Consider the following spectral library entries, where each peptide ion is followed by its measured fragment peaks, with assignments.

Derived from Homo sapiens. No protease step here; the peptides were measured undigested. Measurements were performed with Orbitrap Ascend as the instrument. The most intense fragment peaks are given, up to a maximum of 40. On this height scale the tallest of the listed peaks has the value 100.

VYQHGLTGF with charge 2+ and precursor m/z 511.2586
120.081 100 F immonium
129.102 17
132.102 21
135.034 9
136.076 54 Y immonium
150.058 10
166.086 96 y1
177.102 18
219.135 17
223.108 48 y2
235.144 29 a2
237.123 70
265.118 14
339.018 17
391.210 12
394.984 12
408.996 11
436.993 11
493.023 13
528.255 13 b4
578.332 10
585.277 18 b5
599.296 10
631.321 13 y6
670.370 9 a6
684.277 10
685.281 22
698.363 38 b6
700.341 12
758.363 25
759.380 11 y7
776.355 10
781.400 26 b7-H2O
790.965 20
799.411 17 b7
804.355 10
856.432 17 b8
873.410 10
874.986 18
922.443 17 y8
Estimated confidence: firm, 99%